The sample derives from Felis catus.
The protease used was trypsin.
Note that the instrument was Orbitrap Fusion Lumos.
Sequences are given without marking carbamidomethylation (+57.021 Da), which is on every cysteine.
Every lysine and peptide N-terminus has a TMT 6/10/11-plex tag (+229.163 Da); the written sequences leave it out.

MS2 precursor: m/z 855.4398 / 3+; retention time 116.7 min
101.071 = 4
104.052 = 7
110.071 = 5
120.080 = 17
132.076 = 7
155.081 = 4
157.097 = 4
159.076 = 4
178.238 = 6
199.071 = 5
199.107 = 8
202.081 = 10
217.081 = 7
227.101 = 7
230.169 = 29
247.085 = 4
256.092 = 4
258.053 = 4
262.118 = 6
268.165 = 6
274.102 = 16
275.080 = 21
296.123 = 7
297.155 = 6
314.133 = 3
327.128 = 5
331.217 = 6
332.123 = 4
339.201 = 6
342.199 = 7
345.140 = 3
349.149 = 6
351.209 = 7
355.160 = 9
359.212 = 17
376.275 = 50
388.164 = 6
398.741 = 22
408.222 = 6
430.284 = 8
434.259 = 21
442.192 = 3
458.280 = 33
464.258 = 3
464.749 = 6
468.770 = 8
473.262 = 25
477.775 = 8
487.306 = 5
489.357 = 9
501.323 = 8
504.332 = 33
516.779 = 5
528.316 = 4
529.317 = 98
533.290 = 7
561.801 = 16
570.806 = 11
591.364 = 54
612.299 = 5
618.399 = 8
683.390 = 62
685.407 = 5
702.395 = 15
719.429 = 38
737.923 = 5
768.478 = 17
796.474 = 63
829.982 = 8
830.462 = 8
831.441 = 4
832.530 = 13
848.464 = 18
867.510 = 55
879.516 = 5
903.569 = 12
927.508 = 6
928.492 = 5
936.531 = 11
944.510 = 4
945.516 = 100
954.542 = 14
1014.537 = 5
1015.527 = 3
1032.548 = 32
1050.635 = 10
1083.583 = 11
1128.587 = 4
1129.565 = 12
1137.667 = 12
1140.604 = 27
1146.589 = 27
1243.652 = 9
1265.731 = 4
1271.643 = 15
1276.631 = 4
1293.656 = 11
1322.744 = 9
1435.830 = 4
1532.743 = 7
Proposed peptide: EVAPGLASEGMFNSPEQSQK
Confidence: 0.99
Chemical formula: C105[13C]8H180N26[15N]2O37S
Calculated monoisotopic mass: 2563.2994 Da
Mass error: -0.7 ppm
Cleavages seen: 18 of 19
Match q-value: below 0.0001
Protein match: Glutathione hydrolase (GGT1, A0ABI7Z0N0)
Protein positions: 107-126
Stretches of unproven order: P4-G5
Ion assignments:
- 101.071: Q immonium
- 104.052: M immonium
- 120.080: F immonium
- 155.081: internal PG
- 159.076: internal AS
- 199.071: internal SE-H2O
- 199.107: internal PE-CO
- 202.081: internal NS
- 217.081: internal SE
- 227.101: internal PE
- 230.169: intact tag
- 256.092: internal SEG-H2O
- 262.118: internal FN
- 268.165: internal VAP
- 274.102: internal SEG
- 296.123: internal SPE-H2O
- 314.133: internal SPE
- 327.128: internal EQS-H2O
- 331.217: a1
- 339.201: internal APGL
- 345.140: internal EQS
- 349.149: internal FNS
- 351.209: y4-H2O²⁺
- 355.160: internal PEQ
- 359.212: b1
- 376.275: y1
- 430.284: a2
- 442.192: internal SPEQ
- 458.280: b2
- 464.258: y6-H2O²⁺
- 464.749: y6-NH3²⁺
- 473.262: y6²⁺
- 487.306: y2-NH3
- 501.323: a3
- 504.332: y2
- 516.779: y7²⁺
- 529.317: b3
- 591.364: y3
- 683.390: b5
- 702.395: y4-NH3
- 719.429: y4
- 768.478: a6
- 796.474: b6
- 830.462: y5-H2O
- 831.441: y5-NH3
- 848.464: y5
- 867.510: b7
- 927.508: y6-H2O
- 928.492: y6-NH3
- 936.531: b8-H2O
- 945.516: y6
- 954.542: b8
- 1014.537: y7-H2O
- 1015.527: y7-NH3
- 1032.548: y7
- 1083.583: b9
- 1128.587: y8-H2O
- 1129.565: y8-NH3
- 1140.604: b10
- 1146.589: y8
- 1243.652: a11
- 1271.643: b11
- 1276.631: y9-NH3
- 1293.656: y9
- 1532.743: b13